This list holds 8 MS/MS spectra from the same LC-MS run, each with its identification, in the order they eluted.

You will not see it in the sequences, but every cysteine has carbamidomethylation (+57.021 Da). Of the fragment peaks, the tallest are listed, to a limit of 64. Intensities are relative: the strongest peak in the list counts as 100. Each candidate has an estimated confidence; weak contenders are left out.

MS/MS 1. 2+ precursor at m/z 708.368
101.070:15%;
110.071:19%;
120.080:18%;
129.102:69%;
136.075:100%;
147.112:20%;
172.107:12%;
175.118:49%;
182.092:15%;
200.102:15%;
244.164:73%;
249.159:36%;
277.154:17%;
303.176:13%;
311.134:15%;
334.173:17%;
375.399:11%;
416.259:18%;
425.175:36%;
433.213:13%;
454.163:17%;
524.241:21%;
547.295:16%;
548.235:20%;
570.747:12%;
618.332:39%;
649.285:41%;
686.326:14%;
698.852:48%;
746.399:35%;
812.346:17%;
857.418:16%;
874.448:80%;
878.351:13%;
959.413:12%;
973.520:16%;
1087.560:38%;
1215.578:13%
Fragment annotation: 175.118 = y_1 | 303.176 = y_2 | 416.259 = y_3 | 547.295 = y_4 | 618.332 = y_5 | 746.399 = y_6 | 874.448 = y_7 | 973.520 = y_8 | 1087.560 = y_9 | 200.102 = b_2 | 857.418 = y_7-NH3 | 182.092 = b_2-H2O | 311.134 = b_3-NH3 | 425.175 = b_4-NH3 | 524.241 = b_5-NH3 | 101.070 = a_1 | 172.107 = a_2 | 698.852 = parent-H2O(2+)
Best candidate: QAQNVQQAMLQR isolated at M+1
Assignment confidence: 0.99
Intensity explained: 47%
Cleavages seen: 10 of 11

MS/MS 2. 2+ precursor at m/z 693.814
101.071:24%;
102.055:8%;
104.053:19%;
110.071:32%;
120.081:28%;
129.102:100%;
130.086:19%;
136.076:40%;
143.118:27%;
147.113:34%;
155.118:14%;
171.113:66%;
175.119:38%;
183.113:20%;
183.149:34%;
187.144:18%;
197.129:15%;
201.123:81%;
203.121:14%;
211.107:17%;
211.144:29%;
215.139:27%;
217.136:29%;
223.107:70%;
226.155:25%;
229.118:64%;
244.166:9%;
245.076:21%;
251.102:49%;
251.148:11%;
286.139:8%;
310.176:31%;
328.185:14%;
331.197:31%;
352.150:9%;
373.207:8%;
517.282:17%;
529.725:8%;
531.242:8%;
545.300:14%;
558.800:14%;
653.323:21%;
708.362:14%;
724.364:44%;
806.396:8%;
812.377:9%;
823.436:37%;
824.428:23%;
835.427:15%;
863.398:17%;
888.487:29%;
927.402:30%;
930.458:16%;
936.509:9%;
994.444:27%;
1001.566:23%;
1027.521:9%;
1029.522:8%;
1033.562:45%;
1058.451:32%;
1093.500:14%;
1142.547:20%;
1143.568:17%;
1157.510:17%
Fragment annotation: 147.113 = y_1 | 310.176 = y_2 | 812.377 = y_6 | 927.402 = y_7 | 1058.451 = y_8 | 529.725 = y_8(2+) | 1157.510 = y_9 | 229.118 = b_2 | 328.185 = b_3 | 129.102 = y_1-H2O | 130.086 = y_1-NH3 | 863.398 = y_7-CH4SO | 994.444 = y_8-CH4SO | 211.107 = b_2-H2O | 102.055 = a_1 | 201.123 = a_2 | 104.053 = immonium M | 110.071 = immonium H | 120.081 = immonium F | 136.076 = immonium Y
Best candidate: EVVMDFM[+15.9949]AHYK isolated at M+1
Assignment confidence: 0.99
Intensity explained: 38%
Cleavages seen: 6 of 10

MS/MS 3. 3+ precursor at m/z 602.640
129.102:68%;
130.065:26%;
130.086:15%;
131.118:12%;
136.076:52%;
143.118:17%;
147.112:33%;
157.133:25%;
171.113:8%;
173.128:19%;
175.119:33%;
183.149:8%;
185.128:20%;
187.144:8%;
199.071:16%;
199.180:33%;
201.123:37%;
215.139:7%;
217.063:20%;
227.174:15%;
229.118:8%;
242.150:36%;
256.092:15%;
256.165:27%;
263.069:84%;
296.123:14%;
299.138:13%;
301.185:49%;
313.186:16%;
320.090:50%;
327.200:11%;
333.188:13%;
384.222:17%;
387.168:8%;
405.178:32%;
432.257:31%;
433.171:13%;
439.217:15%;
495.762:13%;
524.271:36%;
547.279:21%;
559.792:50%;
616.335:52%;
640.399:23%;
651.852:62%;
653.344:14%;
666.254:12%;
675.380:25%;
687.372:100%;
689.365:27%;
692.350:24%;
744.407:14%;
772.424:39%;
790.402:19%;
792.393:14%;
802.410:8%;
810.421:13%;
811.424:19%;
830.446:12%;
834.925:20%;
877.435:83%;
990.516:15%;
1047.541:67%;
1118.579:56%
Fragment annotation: 175.119 = y_1 | 333.188 = y_3 | 432.257 = y_4 | 547.279 = y_5 | 675.380 = y_6 | 790.402 = y_7 | 877.435 = y_8 | 439.217 = y_8(2+) | 990.516 = y_9 | 495.762 = y_9(2+) | 1047.541 = y_10 | 524.271 = y_10(2+) | 1118.579 = y_11 | 559.792 = y_11(2+) | 616.335 = y_12(2+) | 651.852 = y_13(2+) | 687.372 = y_14(2+) | 772.424 = y_16(2+) | 263.069 = b_2 | 320.090 = b_3 | 433.171 = b_4 | 199.071 = b_2-CH4SO | 256.092 = b_3-CH4SO | 405.178 = a_4 | 143.118 = int GI-CO | 157.133 = int IA-CO | 171.113 = int GI | 173.128 = int IS-CO | 185.128 = int IA | 201.123 = int IS | 242.150 = int GIA | 256.165 = int IAA | 313.186 = int GIAA | 327.200 = int AALA
Best candidate: M[+15.9949]DGIAALAGISDKDVASR
Assignment confidence: 0.99
Intensity explained: 66%
Cleavages seen: 15 of 17

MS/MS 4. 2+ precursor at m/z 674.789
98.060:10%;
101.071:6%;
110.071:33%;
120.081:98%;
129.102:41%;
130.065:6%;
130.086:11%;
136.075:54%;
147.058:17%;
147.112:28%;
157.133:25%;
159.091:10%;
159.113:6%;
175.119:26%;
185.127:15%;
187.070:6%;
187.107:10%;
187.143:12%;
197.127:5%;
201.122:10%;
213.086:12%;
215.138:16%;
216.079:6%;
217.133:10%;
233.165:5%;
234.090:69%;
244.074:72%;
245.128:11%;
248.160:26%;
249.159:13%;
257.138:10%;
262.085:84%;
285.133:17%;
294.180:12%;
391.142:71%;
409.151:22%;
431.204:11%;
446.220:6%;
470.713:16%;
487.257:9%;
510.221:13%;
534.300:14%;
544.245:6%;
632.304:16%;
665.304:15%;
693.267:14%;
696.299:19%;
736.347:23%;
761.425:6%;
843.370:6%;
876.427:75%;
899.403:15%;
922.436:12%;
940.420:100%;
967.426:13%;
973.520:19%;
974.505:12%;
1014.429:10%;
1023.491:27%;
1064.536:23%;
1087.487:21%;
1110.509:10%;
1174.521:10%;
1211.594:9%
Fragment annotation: 175.119 = y_1 | 665.304 = y_5 | 736.347 = y_6 | 899.403 = y_7 | 1014.429 = y_8 | 187.070 = b_2 | 120.081 = immonium F | 136.075 = immonium Y
Best candidate: ADFDYAEVMMR isolated at M+1
Assignment confidence: 0.90
Intensity explained: 18%
Cleavages seen: 6 of 10

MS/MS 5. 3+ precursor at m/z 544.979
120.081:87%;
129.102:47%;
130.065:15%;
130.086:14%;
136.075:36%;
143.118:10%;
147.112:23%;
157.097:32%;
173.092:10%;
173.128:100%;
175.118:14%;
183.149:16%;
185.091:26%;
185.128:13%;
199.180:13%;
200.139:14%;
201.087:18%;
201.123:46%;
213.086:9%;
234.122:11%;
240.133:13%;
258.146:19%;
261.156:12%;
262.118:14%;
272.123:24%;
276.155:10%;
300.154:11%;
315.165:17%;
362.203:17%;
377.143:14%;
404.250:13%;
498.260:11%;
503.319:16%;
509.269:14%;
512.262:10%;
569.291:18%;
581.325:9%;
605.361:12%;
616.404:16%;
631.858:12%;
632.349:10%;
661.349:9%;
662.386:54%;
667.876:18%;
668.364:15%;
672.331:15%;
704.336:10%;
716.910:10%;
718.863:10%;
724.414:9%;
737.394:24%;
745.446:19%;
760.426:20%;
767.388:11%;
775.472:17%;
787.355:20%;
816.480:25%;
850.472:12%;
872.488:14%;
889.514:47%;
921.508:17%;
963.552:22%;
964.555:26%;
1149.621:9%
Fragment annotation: 147.112 = y_1 | 276.155 = y_2 | 404.250 = y_3 | 503.319 = y_4 | 616.404 = y_5 | 745.446 = y_6 | 816.480 = y_7 | 963.552 = y_8 | 631.858 = y_11(2+) | 185.091 = b_2 | 498.260 = b_5 | 569.291 = b_6 | 668.364 = b_7 | 129.102 = y_1-H2O | 130.086 = y_1-NH3 | 258.146 = y_2-H2O | 157.097 = a_2 | 272.123 = int AEA | 300.154 = int EAV | 581.325 = int PIAEAV | 120.081 = immonium F | 964.555 = y_8 13C
Best candidate: SPIAEAVFAEIVKEK isolated at M+2
Assignment confidence: 0.90
Intensity explained: 39%
Cleavages seen: 12 of 14

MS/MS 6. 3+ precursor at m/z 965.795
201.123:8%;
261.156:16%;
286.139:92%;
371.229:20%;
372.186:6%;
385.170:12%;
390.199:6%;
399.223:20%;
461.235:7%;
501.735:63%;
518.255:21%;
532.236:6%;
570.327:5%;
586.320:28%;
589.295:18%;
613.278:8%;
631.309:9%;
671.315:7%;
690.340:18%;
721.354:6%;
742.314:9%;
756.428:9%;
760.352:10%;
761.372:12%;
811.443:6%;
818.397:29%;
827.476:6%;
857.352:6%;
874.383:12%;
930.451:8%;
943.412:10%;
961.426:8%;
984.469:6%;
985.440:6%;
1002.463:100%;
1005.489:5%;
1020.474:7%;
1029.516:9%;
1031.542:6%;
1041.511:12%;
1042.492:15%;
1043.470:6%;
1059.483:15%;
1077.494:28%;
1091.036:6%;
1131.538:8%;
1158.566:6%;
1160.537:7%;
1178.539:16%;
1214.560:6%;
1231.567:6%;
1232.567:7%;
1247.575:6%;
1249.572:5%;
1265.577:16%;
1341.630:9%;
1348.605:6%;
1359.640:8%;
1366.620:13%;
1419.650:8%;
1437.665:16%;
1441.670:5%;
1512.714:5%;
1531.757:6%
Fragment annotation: 261.156 = y_2 | 390.199 = y_3 | 461.235 = y_4 | 518.255 = y_5 | 589.295 = y_6 | 690.340 = y_7 | 761.372 = y_8 | 818.397 = y_9 | 1020.474 = y_10 | 1077.494 = y_11 | 1178.539 = y_12 | 1265.577 = y_13 | 1366.620 = y_14 | 1437.665 = y_15 | 286.139 = b_3 | 399.223 = b_4 | 930.451 = b_9 | 1029.516 = b_10 | 1158.566 = b_11 | 1359.640 = b_13 | 372.186 = y_3-H2O | 1002.463 = y_10-H2O | 501.735 = y_10-H2O(2+) | 1059.483 = y_11-H2O | 1160.537 = y_12-H2O | 1247.575 = y_13-H2O | 1348.605 = y_14-H2O | 1419.650 = y_15-H2O | 760.352 = y_16-NH3(2+) | 1341.630 = b_13-H2O | 1441.670 = b_14-NH3 | 1512.714 = b_15-NH3 | 371.229 = a_4 | 385.170 = int PTAD | 532.236 = int PTADF | 631.309 = int PTADFV
Best candidate: AVDLPTADFVENSVATSTGW[+15.9949]GATAGAENK
Assignment confidence: 0.90
Intensity explained: 74%
Cleavages seen: 20 of 28

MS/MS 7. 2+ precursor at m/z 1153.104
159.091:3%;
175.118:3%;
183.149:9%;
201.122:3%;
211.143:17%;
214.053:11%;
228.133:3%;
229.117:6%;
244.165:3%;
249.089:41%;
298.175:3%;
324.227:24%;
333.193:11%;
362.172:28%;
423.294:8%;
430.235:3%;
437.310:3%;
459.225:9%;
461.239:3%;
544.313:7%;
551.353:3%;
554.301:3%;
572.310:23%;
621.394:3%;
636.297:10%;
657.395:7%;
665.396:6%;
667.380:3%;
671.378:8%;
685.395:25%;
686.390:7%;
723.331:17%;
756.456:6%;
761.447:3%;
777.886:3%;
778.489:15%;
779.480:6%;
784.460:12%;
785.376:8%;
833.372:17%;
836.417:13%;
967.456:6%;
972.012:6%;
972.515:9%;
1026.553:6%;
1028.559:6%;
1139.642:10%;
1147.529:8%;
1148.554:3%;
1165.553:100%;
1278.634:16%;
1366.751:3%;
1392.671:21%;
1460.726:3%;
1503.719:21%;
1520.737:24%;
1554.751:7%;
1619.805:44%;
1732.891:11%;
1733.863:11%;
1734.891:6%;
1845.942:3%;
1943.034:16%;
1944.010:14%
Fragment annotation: 333.193 = y_2 | 636.297 = y_5 | 723.331 = y_6 | 836.417 = y_7 | 967.456 = y_8 | 1165.553 = y_10 | 1278.634 = y_11 | 1392.671 = y_12 | 1520.737 = y_13 | 1619.805 = y_14 | 1732.891 = y_15 | 1845.942 = y_16 | 1943.034 = y_17 | 972.012 = y_17(2+) | 1028.559 = y_18(2+) | 249.089 = b_2 | 362.172 = b_3 | 459.225 = b_4 | 572.310 = b_5 | 685.395 = b_6 | 784.460 = b_7 | 1026.553 = b_9 | 1139.642 = b_10 | 1147.529 = y_10-H2O | 1503.719 = y_13-NH3 | 298.175 = b_3-CH4SO | 554.301 = b_5-H2O | 621.394 = b_6-CH4SO | 667.380 = b_6-H2O | 544.313 = a_5 | 657.395 = a_6 | 183.149 = int LP-CO | 201.122 = int LS | 211.143 = int LP | 228.133 = int VQ | 324.227 = int LPL | 423.294 = int PLIV | 437.310 = int LPLI | 551.353 = int PLIVQ | 665.396 = int PLIVQN | 159.091 = immonium W | 972.515 = y_17(2+) 13C
Best candidate: TM[+15.9949]LPLIVQNIPTMLSSTDWK isolated at M+1
Assignment confidence: 0.99
Intensity explained: 80%
Cleavages seen: 14 of 19

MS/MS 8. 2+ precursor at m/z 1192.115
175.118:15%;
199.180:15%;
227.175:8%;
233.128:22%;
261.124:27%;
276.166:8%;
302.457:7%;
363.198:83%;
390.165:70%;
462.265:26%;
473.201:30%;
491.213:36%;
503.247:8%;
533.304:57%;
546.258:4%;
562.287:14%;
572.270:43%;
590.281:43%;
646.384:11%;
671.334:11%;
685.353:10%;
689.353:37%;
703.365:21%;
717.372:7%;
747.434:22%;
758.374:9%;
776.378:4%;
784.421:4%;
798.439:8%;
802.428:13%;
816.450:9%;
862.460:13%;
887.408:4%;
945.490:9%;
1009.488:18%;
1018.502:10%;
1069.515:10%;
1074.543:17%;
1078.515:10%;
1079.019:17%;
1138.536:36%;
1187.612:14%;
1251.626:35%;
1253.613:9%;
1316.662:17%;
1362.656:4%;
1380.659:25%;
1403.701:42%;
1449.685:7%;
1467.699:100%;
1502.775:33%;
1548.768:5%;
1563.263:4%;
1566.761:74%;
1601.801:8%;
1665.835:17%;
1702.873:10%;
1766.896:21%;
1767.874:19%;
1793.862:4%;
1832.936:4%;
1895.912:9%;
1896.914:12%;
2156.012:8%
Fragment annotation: 175.118 = y_1 | 276.166 = y_2 | 363.198 = y_3 | 462.265 = y_4 | 533.304 = y_5 | 646.384 = y_6 | 747.434 = y_7 | 862.460 = y_8 | 1009.488 = y_9 | 1138.536 = y_10 | 1251.626 = y_11 | 1380.659 = y_12 | 1467.699 = y_13 | 1566.761 = y_14 | 1665.835 = y_15 | 1766.896 = y_16 | 1895.912 = y_17 | 2156.012 = y_19 | 1078.515 = y_19(2+) | 227.175 = b_2 | 717.372 = b_6 | 816.450 = b_7 | 945.490 = y_9-CH4SO | 1074.543 = y_10-CH4SO | 1316.662 = y_12-CH4SO | 1362.656 = y_12-H2O | 1403.701 = y_13-CH4SO | 1449.685 = y_13-H2O | 1548.768 = y_14-H2O | 1702.873 = y_16-CH4SO | 1069.515 = y_19-H2O(2+) | 798.439 = b_7-H2O | 199.180 = a_2 | 233.128 = int PY-CO | 261.124 = int PY | 390.165 = int PYE | 491.213 = int PYET | 503.247 = int IPYE | 590.281 = int PYETV | 689.353 = int PYETVV | 1079.019 = y_19(2+) 13C | 1896.914 = y_17 13C
Best candidate: LIPYETVVSELEM[+15.9949]DTIAVSTR isolated at M+1
Assignment confidence: 0.99
Intensity explained: 79%
Cleavages seen: 18 of 20

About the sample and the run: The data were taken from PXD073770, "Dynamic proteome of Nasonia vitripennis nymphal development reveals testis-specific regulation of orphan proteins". In terms of species, the sample is from Nasonia vitripennis. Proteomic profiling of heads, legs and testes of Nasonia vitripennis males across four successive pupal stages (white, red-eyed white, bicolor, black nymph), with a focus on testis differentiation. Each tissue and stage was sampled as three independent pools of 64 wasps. The enzyme used for digestion was trypsin. Which instrument? Q Exactive HF.